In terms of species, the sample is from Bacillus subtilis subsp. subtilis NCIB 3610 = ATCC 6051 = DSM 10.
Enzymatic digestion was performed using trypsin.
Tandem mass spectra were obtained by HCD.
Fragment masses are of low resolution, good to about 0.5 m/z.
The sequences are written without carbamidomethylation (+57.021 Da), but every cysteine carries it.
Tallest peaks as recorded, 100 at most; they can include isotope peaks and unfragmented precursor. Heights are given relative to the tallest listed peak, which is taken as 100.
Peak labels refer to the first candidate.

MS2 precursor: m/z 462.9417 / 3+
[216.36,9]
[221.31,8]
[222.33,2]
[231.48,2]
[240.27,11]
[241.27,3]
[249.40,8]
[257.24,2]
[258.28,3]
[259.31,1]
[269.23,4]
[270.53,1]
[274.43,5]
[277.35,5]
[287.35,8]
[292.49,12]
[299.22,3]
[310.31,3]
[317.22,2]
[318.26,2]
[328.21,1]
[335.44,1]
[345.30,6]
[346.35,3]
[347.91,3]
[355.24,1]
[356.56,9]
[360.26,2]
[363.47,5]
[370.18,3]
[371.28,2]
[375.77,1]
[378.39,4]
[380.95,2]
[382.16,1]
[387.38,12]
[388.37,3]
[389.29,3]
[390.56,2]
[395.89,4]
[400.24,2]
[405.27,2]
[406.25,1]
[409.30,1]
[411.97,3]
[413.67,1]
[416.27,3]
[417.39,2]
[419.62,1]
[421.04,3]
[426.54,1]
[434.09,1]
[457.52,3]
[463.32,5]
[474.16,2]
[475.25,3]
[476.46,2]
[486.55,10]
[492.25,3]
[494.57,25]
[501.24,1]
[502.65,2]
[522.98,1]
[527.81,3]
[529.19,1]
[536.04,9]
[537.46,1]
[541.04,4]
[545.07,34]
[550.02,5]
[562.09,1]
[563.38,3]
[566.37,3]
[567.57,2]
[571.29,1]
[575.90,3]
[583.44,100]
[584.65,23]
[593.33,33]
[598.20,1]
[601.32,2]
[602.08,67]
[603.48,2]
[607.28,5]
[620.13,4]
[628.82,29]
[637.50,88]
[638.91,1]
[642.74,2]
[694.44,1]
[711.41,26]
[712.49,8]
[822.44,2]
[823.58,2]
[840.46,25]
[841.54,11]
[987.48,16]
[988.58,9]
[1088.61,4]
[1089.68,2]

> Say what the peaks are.
y5(2+) at 292.49, b3 at 299.22, y6(2+) at 356.56, y3 at 387.38, y3 iso1 at 388.37, y4 at 486.55, y8(2+) at 494.57, y9-18(2+) at 536.04, y9(2+) at 545.07, y5-17 at 566.37, y5 at 583.44, y10-17(2+) or y10-18(2+) at 593.33, y10(2+) at 602.08, y11-17(2+) or y11-18(2+) at 628.82, y11(2+) at 637.50, y6 at 711.41, y6 iso1 at 712.49, y7 at 840.46, y7 iso1 at 841.54, y8 at 987.48, y8 iso1 at 988.58, y9 at 1088.61, y9 iso1 at 1089.68

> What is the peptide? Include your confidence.
LANTFEKPVLVR (0.99)

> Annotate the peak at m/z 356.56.
The ion y6(2+) accounts for m/z 356.56: the last 6 residues (KPVLVR), charge 2+.

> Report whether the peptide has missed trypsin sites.
No site was missed.